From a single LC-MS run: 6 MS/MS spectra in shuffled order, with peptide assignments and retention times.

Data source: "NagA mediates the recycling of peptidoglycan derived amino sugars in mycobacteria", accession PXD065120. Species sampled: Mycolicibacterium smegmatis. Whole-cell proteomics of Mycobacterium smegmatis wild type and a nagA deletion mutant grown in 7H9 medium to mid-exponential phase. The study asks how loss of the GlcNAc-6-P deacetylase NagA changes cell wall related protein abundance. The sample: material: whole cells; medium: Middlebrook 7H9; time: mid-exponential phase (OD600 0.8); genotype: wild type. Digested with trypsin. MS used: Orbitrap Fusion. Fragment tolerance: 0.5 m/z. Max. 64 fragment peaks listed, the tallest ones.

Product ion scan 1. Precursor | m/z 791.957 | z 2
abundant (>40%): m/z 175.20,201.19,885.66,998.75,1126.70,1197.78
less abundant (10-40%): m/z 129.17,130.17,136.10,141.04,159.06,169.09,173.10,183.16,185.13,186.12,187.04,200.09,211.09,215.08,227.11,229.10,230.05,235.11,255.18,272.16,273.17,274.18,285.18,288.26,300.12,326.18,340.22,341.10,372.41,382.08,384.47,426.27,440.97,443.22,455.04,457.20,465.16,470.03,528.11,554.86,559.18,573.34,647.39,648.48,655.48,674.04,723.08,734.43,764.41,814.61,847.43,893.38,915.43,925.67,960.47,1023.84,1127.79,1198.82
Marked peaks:
W immonium: 159.06
b2-NH3: 169.09
y1: 175.20
b2: 186.12
b3-H2O: 255.18
b3: 273.17
y2: 288.26
y7 2+: 443.22
b5: 457.20
y4: 573.34
y6: 814.61
y7: 885.66
y8: 998.75
y9: 1126.70
y9 iso1: 1127.79
y10: 1197.78
y10 iso1: 1198.82
Rank 1: GQSLAQLALQWVLR (99%)
Recorded at 108.3 min

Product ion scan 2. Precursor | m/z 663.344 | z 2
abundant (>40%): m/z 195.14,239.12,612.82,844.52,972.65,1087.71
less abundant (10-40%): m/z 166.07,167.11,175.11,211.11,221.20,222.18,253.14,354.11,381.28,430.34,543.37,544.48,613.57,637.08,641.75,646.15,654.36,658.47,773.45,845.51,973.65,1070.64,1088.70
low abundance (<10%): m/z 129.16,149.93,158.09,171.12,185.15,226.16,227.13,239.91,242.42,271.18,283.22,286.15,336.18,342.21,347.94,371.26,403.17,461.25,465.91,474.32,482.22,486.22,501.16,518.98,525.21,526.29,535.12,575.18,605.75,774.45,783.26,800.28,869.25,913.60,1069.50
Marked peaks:
y1-NH3: 158.09
y1: 175.11
a2: 211.11
b2-H2O: 221.20
b2-NH3: 222.18
b2: 239.12
y2-NH3: 271.18
b3-H2O: 336.18
y3-NH3: 342.21
b3: 354.11
y4: 430.34
b4: 482.22
y5-NH3: 526.29
y5: 543.37
y11 2+: 612.82
precursor-H2O 2+: 654.36
y6: 658.47
y7: 773.45
y7 iso1: 774.45
b7: 783.26
y8: 844.52
y8 iso1: 845.51
y9: 972.65
y9 iso1: 973.65
y10-NH3: 1070.64
y10: 1087.71
y10 iso1: 1088.70
Rank 1: THDKADDIAALR (99%)
Recorded at 25.2 min

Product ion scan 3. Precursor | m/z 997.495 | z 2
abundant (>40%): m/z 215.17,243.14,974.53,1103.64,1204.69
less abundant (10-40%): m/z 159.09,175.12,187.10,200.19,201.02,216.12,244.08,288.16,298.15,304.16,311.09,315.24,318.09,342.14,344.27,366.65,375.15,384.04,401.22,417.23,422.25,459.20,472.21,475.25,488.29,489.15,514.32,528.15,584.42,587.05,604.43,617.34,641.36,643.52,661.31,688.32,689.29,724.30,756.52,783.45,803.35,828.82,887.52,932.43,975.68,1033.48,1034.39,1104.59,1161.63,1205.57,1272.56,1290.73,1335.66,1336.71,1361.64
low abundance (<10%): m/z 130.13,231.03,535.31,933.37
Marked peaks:
y1: 175.12
a2: 215.17
b2: 243.14
y2: 288.16
b3: 342.14
y3: 401.22
y4: 514.32
b6-H2O: 641.36
y5: 643.52
y6: 756.52
y13 2+: 783.45
y7: 887.52
y8: 974.53
y8 iso1: 975.68
y9: 1103.64
y9 iso1: 1104.59
y10: 1204.69
y10 iso1: 1205.57
y11: 1335.66
y11 iso1: 1336.71
Rank 1: LEVSDDMTESMLELLLR (99%)
Recorded at 110.8 min

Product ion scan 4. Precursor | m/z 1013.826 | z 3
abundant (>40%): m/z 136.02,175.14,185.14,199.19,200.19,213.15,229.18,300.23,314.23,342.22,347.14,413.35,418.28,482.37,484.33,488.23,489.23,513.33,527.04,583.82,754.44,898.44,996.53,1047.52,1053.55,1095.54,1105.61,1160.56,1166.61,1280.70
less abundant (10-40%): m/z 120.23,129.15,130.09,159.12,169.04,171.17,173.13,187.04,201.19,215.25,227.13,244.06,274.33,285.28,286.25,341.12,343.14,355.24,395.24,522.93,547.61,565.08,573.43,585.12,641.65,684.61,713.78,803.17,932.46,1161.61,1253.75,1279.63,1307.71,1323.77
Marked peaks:
y1-H2O: 129.15
b2: 185.14
b3: 314.23
y3: 347.14
b4-H2O: 395.24
b4: 413.35
y4: 418.28
y5: 489.23
b11 2+: 583.82
b14 2+: 754.44
y9: 932.46
y10: 1047.52
b10: 1053.55
y11: 1160.56
y11 iso1: 1161.61
b11: 1166.61
b12: 1279.63
Rank 1: IAEVVSDSHDLLLDVASDLDEDAQAAAEK (99%)
Recorded at 105.4 min

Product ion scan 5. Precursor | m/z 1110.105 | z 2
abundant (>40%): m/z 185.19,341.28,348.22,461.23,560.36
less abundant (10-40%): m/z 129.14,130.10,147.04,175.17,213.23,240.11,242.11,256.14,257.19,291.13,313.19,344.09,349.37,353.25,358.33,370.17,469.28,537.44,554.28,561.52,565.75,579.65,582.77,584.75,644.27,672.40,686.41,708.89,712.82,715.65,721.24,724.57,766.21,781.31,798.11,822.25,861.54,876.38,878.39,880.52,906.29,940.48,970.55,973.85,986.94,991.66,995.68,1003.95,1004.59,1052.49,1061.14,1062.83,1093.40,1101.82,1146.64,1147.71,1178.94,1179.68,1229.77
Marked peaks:
y1-H2O: 129.14
y1: 147.04
a2: 185.19
b2: 213.23
y3: 291.13
a3: 313.19
b3: 341.28
y4: 348.22
y5: 461.23
b4: 469.28
y6: 560.36
y17 2+: 876.38
y11: 1146.64
b11: 1229.77
Rank 1: VLQQLTSSTDRPYAVVLGGSK (99%)
Recorded at 63.4 min

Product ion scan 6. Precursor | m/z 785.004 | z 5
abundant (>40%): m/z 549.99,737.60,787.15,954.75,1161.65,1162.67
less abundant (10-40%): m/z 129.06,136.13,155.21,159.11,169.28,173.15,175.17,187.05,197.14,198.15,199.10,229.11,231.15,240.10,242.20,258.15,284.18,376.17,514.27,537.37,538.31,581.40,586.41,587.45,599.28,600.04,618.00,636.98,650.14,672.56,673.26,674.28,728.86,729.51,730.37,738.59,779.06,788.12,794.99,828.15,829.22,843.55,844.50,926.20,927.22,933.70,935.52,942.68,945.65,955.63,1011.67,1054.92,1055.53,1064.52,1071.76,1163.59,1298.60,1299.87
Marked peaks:
Y immonium: 136.13
y1: 175.17
b3: 229.11
b9 2+: 514.27
b10 2+: 549.99
y10 2+: 581.40
y5: 586.41
b11 2+: 599.28
y17 3+: 636.98
y11 2+: 650.14
b13 2+: 737.60
b14 2+: 787.15
y14 2+: 828.15
b15 2+: 843.55
y16 2+: 926.20
y8: 935.52
y17 2+: 954.75
y19 2+: 1054.92
y9: 1064.52
y10: 1161.65
y10 iso1: 1162.67
y11: 1298.60
Rank 1: NGGEKEFHQAVFEVLQSLGPVVEKHPEYADNAIIR (99%)
Recorded at 96.3 min